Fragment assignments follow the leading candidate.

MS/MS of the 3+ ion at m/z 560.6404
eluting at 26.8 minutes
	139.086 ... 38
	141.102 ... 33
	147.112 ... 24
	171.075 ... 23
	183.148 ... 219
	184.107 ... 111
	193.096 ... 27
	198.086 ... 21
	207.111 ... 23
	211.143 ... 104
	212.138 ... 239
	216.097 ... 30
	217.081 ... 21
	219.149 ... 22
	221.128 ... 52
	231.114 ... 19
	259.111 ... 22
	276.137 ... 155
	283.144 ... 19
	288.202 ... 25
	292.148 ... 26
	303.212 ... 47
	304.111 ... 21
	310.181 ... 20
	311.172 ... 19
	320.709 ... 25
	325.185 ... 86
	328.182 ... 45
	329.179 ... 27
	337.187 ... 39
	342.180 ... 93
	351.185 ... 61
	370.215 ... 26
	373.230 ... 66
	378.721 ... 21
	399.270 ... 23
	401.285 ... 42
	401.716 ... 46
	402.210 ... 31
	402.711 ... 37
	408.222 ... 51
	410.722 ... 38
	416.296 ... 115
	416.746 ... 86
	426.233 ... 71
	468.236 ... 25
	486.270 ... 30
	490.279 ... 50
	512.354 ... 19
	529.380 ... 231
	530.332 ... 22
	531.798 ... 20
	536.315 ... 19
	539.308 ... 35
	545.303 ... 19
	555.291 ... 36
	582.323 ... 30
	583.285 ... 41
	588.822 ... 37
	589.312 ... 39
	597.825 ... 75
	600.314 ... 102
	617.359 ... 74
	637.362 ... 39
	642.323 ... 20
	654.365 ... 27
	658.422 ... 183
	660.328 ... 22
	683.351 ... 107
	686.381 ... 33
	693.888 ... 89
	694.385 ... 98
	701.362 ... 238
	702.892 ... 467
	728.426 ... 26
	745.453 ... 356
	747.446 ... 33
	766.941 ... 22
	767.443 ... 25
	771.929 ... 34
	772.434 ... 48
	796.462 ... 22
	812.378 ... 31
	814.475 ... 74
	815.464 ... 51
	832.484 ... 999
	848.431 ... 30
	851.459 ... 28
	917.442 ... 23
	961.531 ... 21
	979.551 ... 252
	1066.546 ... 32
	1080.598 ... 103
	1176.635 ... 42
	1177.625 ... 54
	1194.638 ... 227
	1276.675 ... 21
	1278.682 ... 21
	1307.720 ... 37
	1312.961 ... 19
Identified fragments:
- y7, 832.48
- y12(2+), 702.89
- y6, 745.45
- y8, 979.55
- b2-CH4SO, 212.14
- b6, 701.36
- y4, 529.38
- y10, 1194.64
- int PI-CO, 183.15
- y5, 658.42
- b2, 276.14
- y3, 416.30
- b6-H2O, 683.35
- int PI, 211.14
- y9, 1080.60
- b5, 600.31
- y12-NH3(2+), 694.39
- b6-H2O(2+), 342.18
- y12-H2O(2+), 693.89
- int PIN, 325.19
- y7(2+), 416.75
- y10(2+), 597.83
- y7-H2O, 814.48
- int PINT, 426.23
- y6(2+), 373.23
- b6(2+), 351.19
- y10-NH3, 1177.63
- y7-NH3, 815.46
- y8(2+), 490.28
- y2, 303.21
- y10-H2O, 1176.64
- b5-NH3, 583.29
- b6-CH4SO, 637.36
- y10-NH3(2+), 589.31
- y11, 1307.72
- y10-H2O(2+), 588.82
- precursor-CH4SO(3+), 539.31
- b4, 486.27
- b7, 848.43
- int NT, 216.10
- y11(2+), 654.37
- int INT, 329.18
- y6-NH3, 728.43
- b5-NH3(2+), 292.15
- y5-H2O(2+), 320.71
- b8(2+), 468.24
- y13(2+) isotope, 767.44
- y1, 147.11
- y3-NH3, 399.27
- b8-H2O, 917.44
- int PINTFS, 660.33
- y13(2+), 766.94
- b2-NH3, 259.11
- int NT-H2O, 198.09
- int SSE, 304.11
- int SE, 217.08
- y9-H2O(2+), 531.80
- int INT-H2O, 311.17
- b5-CH4SO, 536.32
- y4-NH3, 512.35
Candidate: M[Oxidation]KPINTFSSELLRK
Probability correct: 0.99
PTMs: oxidation on M1
Molecular formula: C74H126N20O22S
Precursor mass error: -4.9 ppm
Backbone bonds with an ion: 13 of 13
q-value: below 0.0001
Order not shown by the fragments: none

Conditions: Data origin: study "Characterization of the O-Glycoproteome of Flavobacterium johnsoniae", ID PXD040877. The sample analysed here came from Flavobacterium johnsoniae UW101. Sample details: strain: UW101; material: soluble fraction; extract: SDS-PAGE gel bands, trypsin digest. The digesting enzyme was trypsin. The mass spectrometer used for acquisition was Orbitrap Fusion Lumos.